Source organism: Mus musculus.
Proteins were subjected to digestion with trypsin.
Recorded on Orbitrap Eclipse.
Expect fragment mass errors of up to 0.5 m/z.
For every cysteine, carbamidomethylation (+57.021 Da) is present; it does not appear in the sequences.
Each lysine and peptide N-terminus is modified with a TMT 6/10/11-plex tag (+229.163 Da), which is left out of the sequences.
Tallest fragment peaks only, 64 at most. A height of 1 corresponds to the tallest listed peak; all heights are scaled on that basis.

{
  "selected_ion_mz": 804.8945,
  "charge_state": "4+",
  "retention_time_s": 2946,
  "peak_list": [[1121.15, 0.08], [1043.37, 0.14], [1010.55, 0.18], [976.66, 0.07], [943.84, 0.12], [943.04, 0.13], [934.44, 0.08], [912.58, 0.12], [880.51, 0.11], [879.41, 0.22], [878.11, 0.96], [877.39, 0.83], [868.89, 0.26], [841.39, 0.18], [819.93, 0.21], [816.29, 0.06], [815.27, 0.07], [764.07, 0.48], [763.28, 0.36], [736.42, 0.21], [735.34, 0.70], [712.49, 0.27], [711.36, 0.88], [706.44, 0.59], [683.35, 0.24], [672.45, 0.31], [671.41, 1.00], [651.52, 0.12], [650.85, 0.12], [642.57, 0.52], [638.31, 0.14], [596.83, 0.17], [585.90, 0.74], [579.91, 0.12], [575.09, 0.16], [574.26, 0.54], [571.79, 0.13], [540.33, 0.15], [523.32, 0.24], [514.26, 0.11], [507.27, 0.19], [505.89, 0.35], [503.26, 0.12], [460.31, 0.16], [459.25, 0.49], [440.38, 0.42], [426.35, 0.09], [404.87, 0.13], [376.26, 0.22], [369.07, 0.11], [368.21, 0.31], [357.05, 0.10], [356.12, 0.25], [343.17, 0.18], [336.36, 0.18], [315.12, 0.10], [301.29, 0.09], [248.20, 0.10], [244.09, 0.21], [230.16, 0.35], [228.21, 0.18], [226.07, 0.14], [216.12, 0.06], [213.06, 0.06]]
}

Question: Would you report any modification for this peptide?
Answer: Yes, the following: oxidation on M24.

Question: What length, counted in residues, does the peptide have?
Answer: 25 residues long.

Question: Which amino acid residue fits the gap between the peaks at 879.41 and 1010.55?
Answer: For a gap of 131.14, the match is methionine (M), with residue mass 131.04.

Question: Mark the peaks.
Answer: {"356.12": "b5(2+)", "368.21": "y4(2+)", "376.26": "y1", "404.87": "b6(2+)", "440.38": "b7(2+)", "503.26": "b3", "505.89": "b8(2+)", "523.32": "y2", "574.26": "b4", "575.09": "b4 13C", "585.90": "b9(2+)", "638.31": "y3", "642.57": "b10(2+)", "683.35": "a5", "706.44": "b11(2+)", "711.36": "b5", "712.49": "b5 13C", "735.34": "y4", "736.42": "y4 13C", "763.28": "b12(2+)", "819.93": "b13(2+)", "877.39": "b14(2+)", "879.41": "b7", "880.51": "b7 13C", "943.04": "b15(2+)", "976.66": "y7", "1010.55": "b8", "1121.15": "b18(2+)"}

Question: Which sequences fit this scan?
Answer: DGTAHPAMCLQNLDMLNEAGLPDM[+15.9949]K [99%]

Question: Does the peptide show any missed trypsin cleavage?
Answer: Count: 0.